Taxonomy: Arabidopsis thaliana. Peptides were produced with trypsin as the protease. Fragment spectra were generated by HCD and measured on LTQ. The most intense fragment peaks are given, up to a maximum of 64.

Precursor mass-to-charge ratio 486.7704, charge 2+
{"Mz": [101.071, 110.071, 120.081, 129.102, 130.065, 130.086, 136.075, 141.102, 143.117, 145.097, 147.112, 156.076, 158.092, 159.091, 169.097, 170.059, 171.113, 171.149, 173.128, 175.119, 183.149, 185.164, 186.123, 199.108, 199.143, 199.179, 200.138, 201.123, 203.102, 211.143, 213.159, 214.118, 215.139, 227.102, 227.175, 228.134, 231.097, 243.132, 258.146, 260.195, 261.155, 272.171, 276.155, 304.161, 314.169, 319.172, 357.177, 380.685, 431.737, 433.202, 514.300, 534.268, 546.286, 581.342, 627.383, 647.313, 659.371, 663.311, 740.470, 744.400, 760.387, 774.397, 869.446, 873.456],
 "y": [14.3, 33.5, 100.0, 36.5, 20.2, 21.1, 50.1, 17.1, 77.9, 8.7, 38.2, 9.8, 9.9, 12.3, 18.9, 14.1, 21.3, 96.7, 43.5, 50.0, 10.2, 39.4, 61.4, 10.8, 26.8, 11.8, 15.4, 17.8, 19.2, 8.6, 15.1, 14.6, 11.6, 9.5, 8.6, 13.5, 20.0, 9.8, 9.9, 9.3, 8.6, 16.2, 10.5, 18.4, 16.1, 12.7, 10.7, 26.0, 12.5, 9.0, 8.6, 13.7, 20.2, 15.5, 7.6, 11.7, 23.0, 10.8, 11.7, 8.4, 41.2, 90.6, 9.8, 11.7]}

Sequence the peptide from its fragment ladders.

The precursor, m/z 486.7704 with charge state 2+, has neutral mass 971.526 Da.

The y series goes from the C-terminus, and its starting value is water plus a proton (19.018):
y1 175.119: +156.101 = R
y2 304.161: +129.042 = E
y3 433.202: +129.041 = E
y4 546.286: +113.084 = L/I
y5 659.371: +113.085 = L/I
y6 774.397: +115.026 = D
The whole peptide (MH+) lies 198.14 above the last y ion, matching possibly V + V

Here is the b series, read from the N-terminus and starting from a proton (1.007):
b2 199.143: +198.136 = possibly V + V
b3 314.169: +115.026 = D

Partial sequence: <gap 198.136>DLLEER. Each L may be isoleucine.

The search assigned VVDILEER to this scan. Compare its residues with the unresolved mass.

198.136 Da is VV, whose residues add up to 198.137.
Peptide mass: 971.529 Da (calculated).

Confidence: near certain, 99%
Fragment annotation: 175.119 y(1) | 304.161 y(2) | 433.202 y(3) | 546.286 y(4) | 659.371 y(5) | 774.397 y(6) | 199.143 b(2) | 314.169 b(3) | 158.092 y(1)-NH3 | 171.149 a(2)